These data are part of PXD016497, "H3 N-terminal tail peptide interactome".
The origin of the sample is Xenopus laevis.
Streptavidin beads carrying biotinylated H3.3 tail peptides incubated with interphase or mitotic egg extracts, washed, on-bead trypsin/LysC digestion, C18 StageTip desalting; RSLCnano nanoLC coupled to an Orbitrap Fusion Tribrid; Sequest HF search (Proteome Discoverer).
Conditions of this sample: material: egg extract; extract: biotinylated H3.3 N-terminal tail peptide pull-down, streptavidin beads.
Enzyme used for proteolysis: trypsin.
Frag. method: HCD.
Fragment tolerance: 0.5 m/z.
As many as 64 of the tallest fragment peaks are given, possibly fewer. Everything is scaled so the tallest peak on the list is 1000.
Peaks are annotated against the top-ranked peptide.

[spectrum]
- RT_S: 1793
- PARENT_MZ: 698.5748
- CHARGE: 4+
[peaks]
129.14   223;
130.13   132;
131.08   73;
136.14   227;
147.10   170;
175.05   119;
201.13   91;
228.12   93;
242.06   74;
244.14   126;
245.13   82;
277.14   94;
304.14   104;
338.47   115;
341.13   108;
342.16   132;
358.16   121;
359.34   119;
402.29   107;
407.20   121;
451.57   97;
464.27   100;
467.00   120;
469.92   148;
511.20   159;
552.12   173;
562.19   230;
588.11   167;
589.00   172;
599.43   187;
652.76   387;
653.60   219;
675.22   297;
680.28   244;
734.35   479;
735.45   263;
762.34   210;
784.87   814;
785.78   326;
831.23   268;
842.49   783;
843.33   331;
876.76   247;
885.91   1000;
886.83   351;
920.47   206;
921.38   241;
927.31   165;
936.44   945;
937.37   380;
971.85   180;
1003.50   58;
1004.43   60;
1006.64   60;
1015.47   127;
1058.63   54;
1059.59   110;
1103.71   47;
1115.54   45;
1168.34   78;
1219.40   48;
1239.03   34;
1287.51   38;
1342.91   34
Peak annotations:
- 175.05: y1
- 304.14: y2
- 588.11: y9 2+
- 652.76: y10 2+
- 734.35: y11 2+
- 784.87: y12 2+
- 842.49: y13 2+
- 885.91: y14 2+
- 936.44: y15 2+
- 971.85: y16 2+
- 1015.47: y17 2+
- 1115.54: y19 2+
- 562.19: b4
- 675.22: b5
- 338.47: b5 2+
- 762.34: b6
- 920.47: b8
- 511.20: b9 2+
- 1287.51: y10-NH3
- 927.31: y15-H2O 2+
- 1006.64: y17-H2O 2+
- 831.23: b7-H2O
- 1003.50: b9-H2O
- 1004.43: b9-NH3
- 876.76: y22 3+ or y14-H2O 2+
- 136.14: Imm-Y
Peptide call: YREILSSATSDTYENQEREQSQ[+0.9840]R
Probability: 50%
Other possibilities: YREILSSATSDTYENQ[+0.9840]EREQSQR, 25%; YREILSSATSDTYEN[+0.9840]QEREQSQR, 15%; YREILSSATSDTYENQEREQ[+0.9840]SQR, 5%
Observed mass: 2790.270 Da